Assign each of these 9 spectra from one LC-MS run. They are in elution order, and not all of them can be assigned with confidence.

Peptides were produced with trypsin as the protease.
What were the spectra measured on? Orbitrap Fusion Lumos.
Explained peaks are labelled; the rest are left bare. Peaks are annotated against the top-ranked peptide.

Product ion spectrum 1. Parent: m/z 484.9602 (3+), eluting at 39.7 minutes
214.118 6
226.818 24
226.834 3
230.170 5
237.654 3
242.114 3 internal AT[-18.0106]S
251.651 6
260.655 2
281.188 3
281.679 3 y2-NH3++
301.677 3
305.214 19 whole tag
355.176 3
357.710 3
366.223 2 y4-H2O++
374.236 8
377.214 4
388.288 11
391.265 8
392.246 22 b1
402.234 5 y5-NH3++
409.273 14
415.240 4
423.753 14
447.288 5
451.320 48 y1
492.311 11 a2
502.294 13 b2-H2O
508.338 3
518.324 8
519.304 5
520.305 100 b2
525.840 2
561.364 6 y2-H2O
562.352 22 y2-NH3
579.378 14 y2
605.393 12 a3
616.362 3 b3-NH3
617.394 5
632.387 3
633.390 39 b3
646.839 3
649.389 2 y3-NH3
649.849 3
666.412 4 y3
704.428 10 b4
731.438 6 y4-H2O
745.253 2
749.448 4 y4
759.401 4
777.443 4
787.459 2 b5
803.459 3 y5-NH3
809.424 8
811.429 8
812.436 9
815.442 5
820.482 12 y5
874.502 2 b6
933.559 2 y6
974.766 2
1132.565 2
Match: [+304.2071]-SQIAT[-18.0106]SQK[+304.2071]
Estimated confidence: 90%
PTMs: a TMTpro tag on the N-terminus, dehydration on T5 and a TMTpro tag on K8
From protein: Sec translocon accessory complex subunit YajC (yajC, Q6MKZ1)
Organism: Bdellovibrio bacteriovorus
Order not fixed by the main ion series: none

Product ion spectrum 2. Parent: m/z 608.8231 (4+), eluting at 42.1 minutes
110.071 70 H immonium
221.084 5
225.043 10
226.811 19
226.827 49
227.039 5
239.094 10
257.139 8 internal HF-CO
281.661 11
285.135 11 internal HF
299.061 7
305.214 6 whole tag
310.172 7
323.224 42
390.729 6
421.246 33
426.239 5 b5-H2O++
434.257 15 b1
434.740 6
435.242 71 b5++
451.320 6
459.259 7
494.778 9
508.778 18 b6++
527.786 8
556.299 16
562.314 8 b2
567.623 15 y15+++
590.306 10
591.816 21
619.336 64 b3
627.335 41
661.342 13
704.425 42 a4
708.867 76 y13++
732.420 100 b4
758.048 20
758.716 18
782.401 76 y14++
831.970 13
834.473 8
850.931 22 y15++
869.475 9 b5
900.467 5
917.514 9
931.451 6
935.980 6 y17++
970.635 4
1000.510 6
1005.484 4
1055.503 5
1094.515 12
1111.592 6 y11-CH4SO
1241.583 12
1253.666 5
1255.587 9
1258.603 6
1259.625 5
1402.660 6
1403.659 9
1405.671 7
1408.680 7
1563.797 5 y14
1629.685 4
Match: [+304.2071]-EQGLHFIQPGRFVLPGDM[+15.9949]A
Estimated confidence: 35%
Lower-ranked matches: [+304.2071]-EQGLHFIQPGRFVLP[+15.9949]GDMA (30%); [+304.2071]-EQGLHFIQP[+15.9949]GRFVLPGDMA (25%)
The peaks do not settle the modification site.

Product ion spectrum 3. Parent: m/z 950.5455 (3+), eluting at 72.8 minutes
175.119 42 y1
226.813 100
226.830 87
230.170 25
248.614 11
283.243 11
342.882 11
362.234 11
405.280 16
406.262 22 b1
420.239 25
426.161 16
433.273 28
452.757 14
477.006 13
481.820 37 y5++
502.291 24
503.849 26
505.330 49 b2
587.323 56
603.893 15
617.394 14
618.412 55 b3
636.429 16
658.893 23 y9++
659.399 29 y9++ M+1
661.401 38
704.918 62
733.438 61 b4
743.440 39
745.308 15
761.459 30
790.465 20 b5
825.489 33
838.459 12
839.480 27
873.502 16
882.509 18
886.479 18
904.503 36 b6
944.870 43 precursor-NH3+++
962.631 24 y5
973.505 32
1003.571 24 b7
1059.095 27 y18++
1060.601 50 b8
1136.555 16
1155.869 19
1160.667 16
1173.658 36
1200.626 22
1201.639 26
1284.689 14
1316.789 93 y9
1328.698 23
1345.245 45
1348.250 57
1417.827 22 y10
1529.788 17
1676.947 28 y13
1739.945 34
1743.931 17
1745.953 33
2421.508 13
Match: [+304.2071]-TVLN[+0.9840]GNVGIGTTTPAADLEIK[+304.2071]R
Estimated confidence: 99%
PTMs: a TMTpro tag on the N-terminus, deamidation on N4 and a TMTpro tag on K21
From protein: Phage related tail fibre protein (Bd2565, Q6MK48)
Organism: Bdellovibrio bacteriovorus
Order not fixed by the main ion series: G10-T12, P14-D17, L18-K21

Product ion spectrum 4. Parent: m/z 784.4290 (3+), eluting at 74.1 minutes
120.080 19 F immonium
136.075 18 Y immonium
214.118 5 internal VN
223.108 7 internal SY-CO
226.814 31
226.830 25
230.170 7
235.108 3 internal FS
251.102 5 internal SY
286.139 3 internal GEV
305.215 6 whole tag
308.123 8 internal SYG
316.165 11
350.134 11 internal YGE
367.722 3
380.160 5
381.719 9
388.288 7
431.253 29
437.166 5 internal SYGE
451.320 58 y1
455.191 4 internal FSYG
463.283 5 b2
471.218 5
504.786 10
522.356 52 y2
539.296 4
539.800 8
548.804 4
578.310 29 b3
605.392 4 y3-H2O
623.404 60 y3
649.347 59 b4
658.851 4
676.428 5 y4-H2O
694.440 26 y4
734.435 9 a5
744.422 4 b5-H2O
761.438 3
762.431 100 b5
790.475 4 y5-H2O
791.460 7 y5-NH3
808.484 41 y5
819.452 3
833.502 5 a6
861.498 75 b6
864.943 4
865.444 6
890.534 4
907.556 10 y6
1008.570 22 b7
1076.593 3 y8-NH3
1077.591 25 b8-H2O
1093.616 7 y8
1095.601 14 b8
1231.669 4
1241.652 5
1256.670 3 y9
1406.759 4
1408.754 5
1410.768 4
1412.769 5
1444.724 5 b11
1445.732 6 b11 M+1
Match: [+304.2071]-GTN[+0.9840]AIVFSYGEVNATAK[+304.2071]
Estimated confidence: 99%
PTMs: a TMTpro tag on the N-terminus, deamidation on N3 and a TMTpro tag on K17
From protein: Large ribosomal subunit protein uL10 (rplJ, Q6MJ05)
Organism: Bdellovibrio bacteriovorus
Order not fixed by the main ion series: G1-T2, G10-E11

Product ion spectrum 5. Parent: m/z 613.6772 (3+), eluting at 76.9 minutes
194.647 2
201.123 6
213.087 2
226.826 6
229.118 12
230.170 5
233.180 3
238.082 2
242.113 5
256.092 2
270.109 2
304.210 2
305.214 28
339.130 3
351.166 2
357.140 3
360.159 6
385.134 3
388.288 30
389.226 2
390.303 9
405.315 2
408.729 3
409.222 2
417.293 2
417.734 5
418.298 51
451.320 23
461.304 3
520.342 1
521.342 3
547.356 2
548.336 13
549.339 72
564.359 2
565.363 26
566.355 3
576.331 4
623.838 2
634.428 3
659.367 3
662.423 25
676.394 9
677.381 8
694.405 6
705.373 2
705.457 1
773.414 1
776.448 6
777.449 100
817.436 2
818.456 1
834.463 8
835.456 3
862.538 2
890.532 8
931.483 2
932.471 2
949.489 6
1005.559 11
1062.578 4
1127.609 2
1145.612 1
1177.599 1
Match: unidentified

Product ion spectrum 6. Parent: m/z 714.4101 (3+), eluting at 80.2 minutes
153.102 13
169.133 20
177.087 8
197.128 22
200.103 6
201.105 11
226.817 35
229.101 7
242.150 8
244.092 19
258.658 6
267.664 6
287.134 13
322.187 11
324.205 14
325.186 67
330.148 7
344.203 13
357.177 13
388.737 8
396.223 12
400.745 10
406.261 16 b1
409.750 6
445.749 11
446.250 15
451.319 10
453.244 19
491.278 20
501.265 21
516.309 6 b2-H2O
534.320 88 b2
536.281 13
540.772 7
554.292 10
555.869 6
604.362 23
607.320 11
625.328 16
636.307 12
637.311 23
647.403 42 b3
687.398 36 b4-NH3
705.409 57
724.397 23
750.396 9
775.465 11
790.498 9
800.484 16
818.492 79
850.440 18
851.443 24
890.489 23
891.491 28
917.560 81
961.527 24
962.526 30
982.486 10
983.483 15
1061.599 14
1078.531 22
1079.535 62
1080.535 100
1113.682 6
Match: [+304.2071]-TQLGWSK[+304.2071]ALGSIDR at M+1
Estimated confidence: 50%

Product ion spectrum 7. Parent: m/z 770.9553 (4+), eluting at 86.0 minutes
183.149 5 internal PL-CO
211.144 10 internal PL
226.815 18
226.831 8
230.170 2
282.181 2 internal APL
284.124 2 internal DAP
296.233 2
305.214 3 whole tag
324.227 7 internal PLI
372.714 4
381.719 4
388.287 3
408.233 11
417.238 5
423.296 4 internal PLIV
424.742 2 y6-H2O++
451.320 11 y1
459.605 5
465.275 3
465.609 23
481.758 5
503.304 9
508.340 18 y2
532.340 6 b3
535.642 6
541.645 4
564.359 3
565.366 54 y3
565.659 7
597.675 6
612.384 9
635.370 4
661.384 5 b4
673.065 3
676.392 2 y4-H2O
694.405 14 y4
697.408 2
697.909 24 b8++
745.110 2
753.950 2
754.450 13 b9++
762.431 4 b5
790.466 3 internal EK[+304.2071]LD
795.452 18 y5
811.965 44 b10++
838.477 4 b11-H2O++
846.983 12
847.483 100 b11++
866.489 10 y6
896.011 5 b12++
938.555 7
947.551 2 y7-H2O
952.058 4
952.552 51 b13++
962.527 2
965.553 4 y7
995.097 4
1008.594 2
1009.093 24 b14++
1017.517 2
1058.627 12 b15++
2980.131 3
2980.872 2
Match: [+304.2071]-GAVETAEK[+304.2071]LDAPLIVVATQ[+0.9840]GGK[+304.2071]
Estimated confidence: 99%
PTMs: a TMTpro tag on the N-terminus, a TMTpro tag on K8, deamidation on Q19 and a TMTpro tag on K22
Order not fixed by the main ion series: G1-V3, A6-K8

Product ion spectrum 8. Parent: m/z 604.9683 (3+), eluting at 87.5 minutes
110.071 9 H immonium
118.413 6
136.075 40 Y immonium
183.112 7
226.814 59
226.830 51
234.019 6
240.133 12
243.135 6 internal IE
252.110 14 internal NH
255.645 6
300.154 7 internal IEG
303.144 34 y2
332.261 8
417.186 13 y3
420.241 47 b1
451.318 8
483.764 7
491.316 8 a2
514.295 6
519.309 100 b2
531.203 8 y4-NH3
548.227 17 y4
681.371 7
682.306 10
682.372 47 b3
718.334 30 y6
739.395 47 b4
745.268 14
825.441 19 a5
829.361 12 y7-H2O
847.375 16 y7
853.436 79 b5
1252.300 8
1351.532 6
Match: [+304.2071]-DVYGNIEGLMNHF
Estimated confidence: 99%
PTMs: a TMTpro tag on the N-terminus
From protein: NADH-quinone oxidoreductase subunit C/D (nuoC, Q6MIR5)
Organism: Bdellovibrio bacteriovorus
Specificity: one end was not made by the enzyme
Order not fixed by the main ion series: G8-L9, H12-F13

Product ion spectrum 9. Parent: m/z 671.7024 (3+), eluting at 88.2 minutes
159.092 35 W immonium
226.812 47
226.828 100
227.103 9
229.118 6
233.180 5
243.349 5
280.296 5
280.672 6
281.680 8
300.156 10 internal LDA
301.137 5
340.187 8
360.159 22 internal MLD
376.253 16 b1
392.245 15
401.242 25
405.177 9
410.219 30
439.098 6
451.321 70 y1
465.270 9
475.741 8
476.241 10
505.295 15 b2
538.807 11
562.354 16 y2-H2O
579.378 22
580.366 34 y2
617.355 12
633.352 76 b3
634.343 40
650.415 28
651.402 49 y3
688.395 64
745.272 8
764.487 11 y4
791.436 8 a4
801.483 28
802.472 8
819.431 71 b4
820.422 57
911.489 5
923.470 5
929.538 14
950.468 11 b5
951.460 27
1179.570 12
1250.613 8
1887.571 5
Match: [+304.2071]-AEQWMLDALAQ[+0.9840]K[+304.2071]
Estimated confidence: 50%
Lower-ranked matches: [+304.2071]-AEQ[+0.9840]WMLDALAQK[+304.2071] (15%); [+304.2071]-AEQ[+0.9840]WMIDALAQK[+304.2071] (5%)